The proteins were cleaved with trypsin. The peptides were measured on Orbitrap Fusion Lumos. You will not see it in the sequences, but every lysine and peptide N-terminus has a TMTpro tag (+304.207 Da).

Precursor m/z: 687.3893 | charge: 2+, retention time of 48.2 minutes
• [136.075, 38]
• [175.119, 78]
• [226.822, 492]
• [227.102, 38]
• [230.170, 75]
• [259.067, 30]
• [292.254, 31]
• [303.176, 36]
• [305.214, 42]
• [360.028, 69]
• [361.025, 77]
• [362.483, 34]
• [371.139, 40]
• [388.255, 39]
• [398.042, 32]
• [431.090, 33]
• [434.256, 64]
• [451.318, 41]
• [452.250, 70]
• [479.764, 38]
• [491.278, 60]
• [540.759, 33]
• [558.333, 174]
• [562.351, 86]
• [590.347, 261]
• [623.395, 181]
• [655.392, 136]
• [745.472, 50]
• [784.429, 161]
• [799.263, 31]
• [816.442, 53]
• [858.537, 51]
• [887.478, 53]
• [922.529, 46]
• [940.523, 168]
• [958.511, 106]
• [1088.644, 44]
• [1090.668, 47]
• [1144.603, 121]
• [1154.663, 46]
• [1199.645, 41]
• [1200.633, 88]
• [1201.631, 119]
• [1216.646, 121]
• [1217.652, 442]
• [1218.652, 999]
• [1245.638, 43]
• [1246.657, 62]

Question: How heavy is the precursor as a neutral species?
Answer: The calculation (m/z − 1.00728) × 2 returns 1372.764 Da.

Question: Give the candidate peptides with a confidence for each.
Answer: EGVPEAALQR (0.99)

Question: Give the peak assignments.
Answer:
175.12,y1
303.18,y2
558.33,y5
784.43,y7
940.52,y9
434.26,b1
491.28,b2
590.35,b3
816.44,b5
887.48,b6
958.51,b7
1199.65,b9
562.35,a3
305.21,cleaved tag

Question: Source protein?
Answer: Murein L,D-transpeptidase catalytic domain family protein (Bd2940, Q6MJ45), residues 42 to 51.

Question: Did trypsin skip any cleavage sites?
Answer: None were missed.